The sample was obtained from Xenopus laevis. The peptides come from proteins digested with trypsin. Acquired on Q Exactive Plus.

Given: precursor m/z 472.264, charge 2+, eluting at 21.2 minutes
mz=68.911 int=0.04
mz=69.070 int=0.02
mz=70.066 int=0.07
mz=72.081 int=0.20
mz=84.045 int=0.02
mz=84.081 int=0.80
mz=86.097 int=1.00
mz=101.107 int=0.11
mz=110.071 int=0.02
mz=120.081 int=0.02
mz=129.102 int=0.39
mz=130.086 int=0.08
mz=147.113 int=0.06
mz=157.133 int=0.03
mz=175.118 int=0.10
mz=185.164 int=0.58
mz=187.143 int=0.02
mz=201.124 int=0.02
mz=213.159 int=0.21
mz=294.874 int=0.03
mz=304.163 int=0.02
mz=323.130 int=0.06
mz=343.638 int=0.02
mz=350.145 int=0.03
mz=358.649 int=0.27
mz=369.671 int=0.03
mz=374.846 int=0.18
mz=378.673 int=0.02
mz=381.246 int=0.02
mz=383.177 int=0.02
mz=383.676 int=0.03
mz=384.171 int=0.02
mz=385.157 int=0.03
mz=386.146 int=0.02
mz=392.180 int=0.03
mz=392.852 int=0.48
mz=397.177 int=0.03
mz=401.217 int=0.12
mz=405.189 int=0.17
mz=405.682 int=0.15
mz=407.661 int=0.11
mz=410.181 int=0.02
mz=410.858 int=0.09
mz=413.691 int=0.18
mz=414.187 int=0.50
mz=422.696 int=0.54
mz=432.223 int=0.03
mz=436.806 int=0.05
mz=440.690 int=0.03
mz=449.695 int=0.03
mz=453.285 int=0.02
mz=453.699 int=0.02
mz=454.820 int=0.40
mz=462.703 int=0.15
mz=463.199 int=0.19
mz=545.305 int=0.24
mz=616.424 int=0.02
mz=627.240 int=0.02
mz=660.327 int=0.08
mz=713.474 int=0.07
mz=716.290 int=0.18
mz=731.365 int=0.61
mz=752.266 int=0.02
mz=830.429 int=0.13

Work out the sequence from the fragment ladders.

From precursor m/z 472.264 and charge 2+, the neutral mass comes to 942.513 Da.

Take water plus a proton (19.018) as the start and read the y series from the C-terminus:
y1 175.118: +156.100 = R
y2 304.163: +129.045 = E
y3 432.223: +128.060 = Q
y4 545.305: +113.082 = L/I
y5 660.327: +115.022 = D
y6 731.365: +71.038 = A
y7 830.429: +99.064 = V
End of the y ladder to MH+: 113.09 = L/I

The peptide assignment is IVADIQER, for which the calculated mass is 942.513 Da. These steps cannot tell L from I.

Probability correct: 0.99
Peak annotations: 72.081 = imm. V; 84.045 = imm. E-H2O; 86.097 = imm. L/I; 175.118 = y1; 185.164 = a2; 213.159 = b2; 304.163 = y2; 432.223 = y3; 545.305 = y4; 660.327 = y5; 731.365 = y6; 830.429 = y7